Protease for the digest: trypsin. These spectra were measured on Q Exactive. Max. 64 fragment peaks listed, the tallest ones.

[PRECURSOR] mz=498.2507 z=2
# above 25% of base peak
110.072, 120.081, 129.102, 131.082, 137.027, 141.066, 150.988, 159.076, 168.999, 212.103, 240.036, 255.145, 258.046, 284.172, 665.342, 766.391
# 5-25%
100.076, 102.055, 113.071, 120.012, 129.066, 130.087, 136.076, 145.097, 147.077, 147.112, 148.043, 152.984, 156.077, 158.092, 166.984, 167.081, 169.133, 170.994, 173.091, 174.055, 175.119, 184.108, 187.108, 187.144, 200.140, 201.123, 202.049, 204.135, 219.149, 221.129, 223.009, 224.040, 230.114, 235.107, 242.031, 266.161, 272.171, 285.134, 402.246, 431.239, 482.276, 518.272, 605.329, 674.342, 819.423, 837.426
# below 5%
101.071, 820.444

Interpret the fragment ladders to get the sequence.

The precursor ion (m/z 498.2507, charge 2+) has a neutral mass of 994.487 Da.

Start at 19.018 (water plus a proton) and follow the y series from the C-terminus:
y1 147.112: +128.094 = K
y2 284.172: +137.060 = H
y3 431.239: +147.067 = F
y4 518.272: +87.033 = S
y5 665.342: +147.070 = F
y6 766.391: +101.049 = T
y7 837.426: +71.035 = A
Beyond the last y ion, up to the whole peptide (MH+): 158.07 = tentatively A + S, or G + T, order unknown

b ions in order from the N-terminus, measured from a proton (1.007):
b2 159.076: +158.069 = tentatively A + S, or G + T, order unknown
b3 230.114: +71.038 = A

These singly charged ions give only part of the sequence: [158.069]ATFSFHK.

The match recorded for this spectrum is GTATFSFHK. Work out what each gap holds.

GT weighs 158.069, for the gap of 158.069.
Whole peptide: calculated 994.487 Da, measured 994.487.

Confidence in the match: confident, 99%
Interpreted peaks:
ion	m/z
Imm-H	110.072
Imm-F	120.081
y1-H2O	129.102
y1-NH3	130.087
a2	131.082
b2-H2O	141.066
y1	147.112
b2	159.076
b3-H2O	212.103
b3	230.114
y2-H2O	266.161
y2	284.172
y3	431.239
y4	518.272
y5	665.342
y6	766.391
y7-H2O	819.423
y7	837.426